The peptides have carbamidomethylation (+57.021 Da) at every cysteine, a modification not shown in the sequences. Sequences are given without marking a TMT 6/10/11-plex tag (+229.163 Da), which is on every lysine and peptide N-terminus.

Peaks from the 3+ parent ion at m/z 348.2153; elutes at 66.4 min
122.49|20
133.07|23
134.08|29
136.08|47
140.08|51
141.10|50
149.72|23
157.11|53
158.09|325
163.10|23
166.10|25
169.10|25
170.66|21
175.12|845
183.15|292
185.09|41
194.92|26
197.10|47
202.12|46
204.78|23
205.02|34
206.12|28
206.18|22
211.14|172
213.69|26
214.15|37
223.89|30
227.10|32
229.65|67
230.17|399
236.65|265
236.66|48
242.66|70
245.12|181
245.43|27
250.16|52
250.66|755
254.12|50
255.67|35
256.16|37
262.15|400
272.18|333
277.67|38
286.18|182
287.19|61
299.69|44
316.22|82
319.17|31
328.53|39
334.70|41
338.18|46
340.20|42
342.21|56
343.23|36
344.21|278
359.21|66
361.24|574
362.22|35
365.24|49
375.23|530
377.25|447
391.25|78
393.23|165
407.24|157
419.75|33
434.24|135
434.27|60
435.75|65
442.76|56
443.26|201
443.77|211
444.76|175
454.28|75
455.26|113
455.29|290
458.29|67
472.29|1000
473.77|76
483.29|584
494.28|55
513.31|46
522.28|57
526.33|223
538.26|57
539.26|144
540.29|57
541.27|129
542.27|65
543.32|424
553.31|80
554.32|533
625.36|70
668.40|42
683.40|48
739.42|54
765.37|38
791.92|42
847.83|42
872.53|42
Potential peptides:
1. GGRAPLSR, 99%
Molecular formula: C41[13C]4H80N15[15N]O12; Mass error: -0.5 ppm; Share of listed intensity explained: 58%; Neutral mass: 1041.624 Da
Matched peaks:
mz,ion
472.29,y4
175.12,y1
250.66,b3++
483.29,b3-NH3
554.32,b4-NH3
375.23,y3
543.32,y5
262.15,y2
230.17,tag ion
158.09,y1-NH3
183.15,internal PL-CO
344.21,b2
236.65,y4++
286.18,b4++
245.12,y2-NH3
211.14,internal PL
455.26,y4-NH3
316.22,a2
391.25,b6++
454.28,y4-H2O
287.19,b1
342.21,precursor-H2O+++
739.42,y7-NH3
157.11,y1-H2O
141.10,internal AP-CO
668.40,b5
334.70,b5++
277.67,b4-NH3++
169.10,internal AP

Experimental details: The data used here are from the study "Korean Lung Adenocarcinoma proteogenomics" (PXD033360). Sample species: Homo sapiens. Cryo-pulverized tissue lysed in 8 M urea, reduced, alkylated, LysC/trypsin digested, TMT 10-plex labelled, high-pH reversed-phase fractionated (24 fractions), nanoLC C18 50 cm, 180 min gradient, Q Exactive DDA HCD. Sample conditions: material: lung tissue; clinical group: never-smoker lung adenocarcinoma without EGFR or ALK alteration; extract: tryptic peptides, high-pH reversed-phase fraction, global proteome; fraction: 14. The protease here was trypsin. Fragmentation: HCD; instrument: Q Exactive.